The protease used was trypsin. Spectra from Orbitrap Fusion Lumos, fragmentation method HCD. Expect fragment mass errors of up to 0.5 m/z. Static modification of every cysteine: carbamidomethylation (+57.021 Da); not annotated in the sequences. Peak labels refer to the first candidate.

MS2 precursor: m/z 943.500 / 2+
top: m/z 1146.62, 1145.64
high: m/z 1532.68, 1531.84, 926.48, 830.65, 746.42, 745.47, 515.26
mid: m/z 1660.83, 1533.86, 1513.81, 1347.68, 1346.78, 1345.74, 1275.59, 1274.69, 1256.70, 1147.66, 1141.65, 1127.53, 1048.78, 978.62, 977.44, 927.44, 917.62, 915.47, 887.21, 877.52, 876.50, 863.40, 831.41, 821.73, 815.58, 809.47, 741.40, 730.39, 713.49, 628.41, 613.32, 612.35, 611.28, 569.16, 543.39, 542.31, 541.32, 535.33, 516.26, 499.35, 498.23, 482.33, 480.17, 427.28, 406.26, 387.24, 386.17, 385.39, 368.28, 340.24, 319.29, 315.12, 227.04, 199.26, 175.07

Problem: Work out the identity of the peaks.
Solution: 319.29 y3 | 406.26 y4 | 535.33 y5 | 745.47 y7 | 876.50 y8 | 977.44 y9 | 1145.64 y11 | 1274.69 y12 | 1345.74 y13 | 1531.84 y15 | 830.65 y16²⁺ | 887.21 y17²⁺ | 541.32 b5 | 741.40 b7 | 1141.65 b11 | 1256.70 y12-H2O | 1513.81 y15-H2O | 199.26 a2 | 713.49 a7 | 542.31 b5+i | 1146.62 y11+i | 1275.59 y12+i | 1346.78 y13+i

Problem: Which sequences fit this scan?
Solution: ILKGEAEPATMPIESATK
ID confidence: high, 99%